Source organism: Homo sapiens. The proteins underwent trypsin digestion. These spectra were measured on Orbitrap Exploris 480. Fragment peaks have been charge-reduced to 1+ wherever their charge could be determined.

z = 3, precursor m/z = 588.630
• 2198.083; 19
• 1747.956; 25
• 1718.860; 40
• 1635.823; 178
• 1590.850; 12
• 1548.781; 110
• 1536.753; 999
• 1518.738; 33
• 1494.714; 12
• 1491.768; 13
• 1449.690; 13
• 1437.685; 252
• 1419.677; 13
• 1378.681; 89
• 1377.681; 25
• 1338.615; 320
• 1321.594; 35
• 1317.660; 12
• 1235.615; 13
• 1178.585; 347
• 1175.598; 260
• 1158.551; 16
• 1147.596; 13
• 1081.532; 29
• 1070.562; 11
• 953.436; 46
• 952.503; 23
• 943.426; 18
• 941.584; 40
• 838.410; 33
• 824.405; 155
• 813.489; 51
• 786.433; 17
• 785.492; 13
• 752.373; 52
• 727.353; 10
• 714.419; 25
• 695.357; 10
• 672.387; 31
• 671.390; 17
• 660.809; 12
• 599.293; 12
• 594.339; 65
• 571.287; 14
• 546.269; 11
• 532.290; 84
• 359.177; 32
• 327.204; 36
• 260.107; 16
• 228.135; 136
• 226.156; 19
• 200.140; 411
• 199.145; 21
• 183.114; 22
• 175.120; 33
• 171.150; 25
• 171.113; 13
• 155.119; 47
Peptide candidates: {"[Carbamidomethyl]-AVVVC[Carbamidomethyl]PKDEDYKQR": "75%"}
Observed mass: 1762.868 Da
Ion assignments:
• 2198.083; 19 (?)
• 1747.956; 25 (?)
• 1718.860; 40 (?)
• 1635.823; 178 (y13)
• 1590.850; 12 (?)
• 1548.781; 110 (?)
• 1536.753; 999 (y12)
• 1518.738; 33 (y12-H2O)
• 1494.714; 12 (?)
• 1491.768; 13 (?)
• 1449.690; 13 (?)
• 1437.685; 252 (y11)
• 1419.677; 13 (y11-H2O)
• 1378.681; 89 (?)
• 1377.681; 25 (?)
• 1338.615; 320 (y10)
• 1321.594; 35 (y10-NH3)
• 1317.660; 12 (?)
• 1235.615; 13 (?)
• 1178.585; 347 (y9)
• 1175.598; 260 (?)
• 1158.551; 16 (?)
• 1147.596; 13 (?)
• 1081.532; 29 (y8)
• 1070.562; 11 (?)
• 953.436; 46 (y7)
• 952.503; 23 (?)
• 943.426; 18 (?)
• 941.584; 40 (?)
• 838.410; 33 (y6)
• 824.405; 155 (?)
• 813.489; 51 (?)
• 786.433; 17 (?)
• 785.492; 13 (?)
• 752.373; 52 (?)
• 727.353; 10 (?)
• 714.419; 25 (?)
• 695.357; 10 (?)
• 672.387; 31 (?)
• 671.390; 17 (?)
• 660.809; 12 (y10-H2O 2+)
• 599.293; 12 (?)
• 594.339; 65 (y4)
• 571.287; 14 (?)
• 546.269; 11 (?)
• 532.290; 84 (?)
• 359.177; 32 (int VVC[Carbamidomethyl])
• 327.204; 36 (b3)
• 260.107; 16 (int VC[Carbamidomethyl])
• 228.135; 136 (b2)
• 226.156; 19 (int PK)
• 200.140; 411 (a2)
• 199.145; 21 (int VV)
• 183.114; 22 (?)
• 175.120; 33 (y1)
• 171.150; 25 (int VV-CO)
• 171.113; 13 (?)
• 155.119; 47 (?)